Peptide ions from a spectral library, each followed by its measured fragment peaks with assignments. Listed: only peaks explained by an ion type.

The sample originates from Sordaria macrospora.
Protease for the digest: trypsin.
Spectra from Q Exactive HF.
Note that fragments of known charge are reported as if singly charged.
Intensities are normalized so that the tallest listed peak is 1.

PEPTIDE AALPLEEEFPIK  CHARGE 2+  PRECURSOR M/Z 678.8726
102.056(0.11) immonium E
115.088(0.21) a2
120.081(1.00) immonium F
129.103(0.37) y1-H2O
130.087(0.31) y1-NH3
143.082(0.19) b2
147.113(0.53) y1
340.185(0.16) int. PLE
357.250(0.36) y3
504.316(0.17) y4
891.450(0.16) y7
1004.522(0.10) y8
1101.580(0.13) y9
Confidence: confident, 99%

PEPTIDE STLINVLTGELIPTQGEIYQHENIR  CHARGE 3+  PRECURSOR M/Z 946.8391
199.181(0.12) int. LI-CO
214.119(0.12) int. NV
215.139(0.14) int. TL
227.176(0.06) int. LI
228.135(0.13) int. IN
243.135(0.15) int. EL
284.161(0.81) b3-H2O
288.119(0.19) int. TGE
300.156(0.26) int. GEL
302.172(0.26) b3
327.203(0.13) int. INV
341.219(0.09) int. LIN
356.220(0.04) int. ELI
387.261(0.06) a4
401.203(0.32) int. LTGE
402.248(0.06) y3
413.239(0.05) int. GELI
415.256(0.06) b4
440.287(0.04) int. LINV
480.245(0.04) y7^2+
512.274(0.08) b5-NH3
529.296(0.02) b5
531.293(0.08) y4
610.356(0.05) b6-H2O
611.340(0.09) b6-NH3
626.312(0.02) int. PTQGEI
628.371(0.16) b6
668.350(0.15) y5
796.407(0.06) y6
959.472(0.19) y7
1072.552(0.09) y8
1258.621(0.08) y10
1584.778(1.00) y13
Confidence: confident, 99%

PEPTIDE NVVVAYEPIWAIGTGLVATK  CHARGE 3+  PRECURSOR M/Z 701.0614
147.113(0.08) y1
157.134(0.05) int. AI-CO
159.092(0.70) immonium W
171.113(0.05) int. VA
171.149(0.06) int. VV-CO
183.150(0.20) int. PI-CO
185.129(0.02) int. AI
186.124(1.00) a2
199.145(0.08) int. VV
207.114(0.08) int. AY-CO
211.144(0.10) int. PI
214.119(0.58) b2
230.129(0.06) int. WA-CO
235.108(0.06) int. AY
248.161(0.12) y2
254.151(0.04) int. IGT-H2O
258.124(0.14) int. WA
270.181(0.11) int. VVA
272.161(0.04) int. IGT
285.193(0.03) a3
293.113(0.08) int. YE
296.161(0.03) b3-NH3
301.188(0.04) y3-H2O
313.187(0.49) b3
319.198(0.22) y3
329.181(0.03) int. IGTG
334.179(0.05) int. VAY
364.150(0.03) int. AYE
371.208(0.03) int. IWA
390.166(0.03) int. YEP
397.225(0.09) int. PIW
400.260(0.03) y4-H2O
412.255(0.11) b4
418.266(0.12) y4
463.219(0.04) int. VAYE
466.265(0.03) b5-NH3
468.261(0.14) int. PIWA
483.295(0.11) b5
531.351(0.03) y5
588.371(0.13) y6
646.358(0.06) b6
689.425(0.09) y7
728.435(0.08) y8-H2O
746.443(0.58) y8
758.373(0.03) b7-NH3
775.396(0.10) b7
841.515(0.03) y9-H2O
859.530(0.26) y9
930.568(0.14) y10
1116.644(0.14) y11
1326.774(0.09) y13
Confidence: confident, 99%